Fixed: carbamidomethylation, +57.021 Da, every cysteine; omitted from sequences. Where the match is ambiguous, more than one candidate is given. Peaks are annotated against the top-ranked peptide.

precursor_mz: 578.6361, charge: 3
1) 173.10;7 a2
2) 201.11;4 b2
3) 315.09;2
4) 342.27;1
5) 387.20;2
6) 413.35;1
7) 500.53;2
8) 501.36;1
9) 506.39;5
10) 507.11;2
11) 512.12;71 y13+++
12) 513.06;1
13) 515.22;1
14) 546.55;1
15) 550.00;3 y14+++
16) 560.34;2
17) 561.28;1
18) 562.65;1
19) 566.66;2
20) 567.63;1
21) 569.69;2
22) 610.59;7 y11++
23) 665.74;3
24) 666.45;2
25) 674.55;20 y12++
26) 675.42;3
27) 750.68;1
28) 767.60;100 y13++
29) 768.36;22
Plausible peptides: {"SLWQQDISTAGFRPK": "fairly confident, 90%"}
Calculated monoisotopic mass: 1732.8897 Da | Precursor neutral mass: 1732.886 Da | Order not fixed by the main ion series: Q5-K15

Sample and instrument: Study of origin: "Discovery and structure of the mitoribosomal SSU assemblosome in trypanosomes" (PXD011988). Taxonomy: Trypanosoma brucei brucei TREU927. Conditions of this sample: strain: TREU927; material: affinity-purified mitoribosomal small subunit assembly intermediate. Protease: trypsin. The instrument in this experiment was LTQ Orbitrap Elite. The fragment scans are low resolution (about ±0.5 m/z).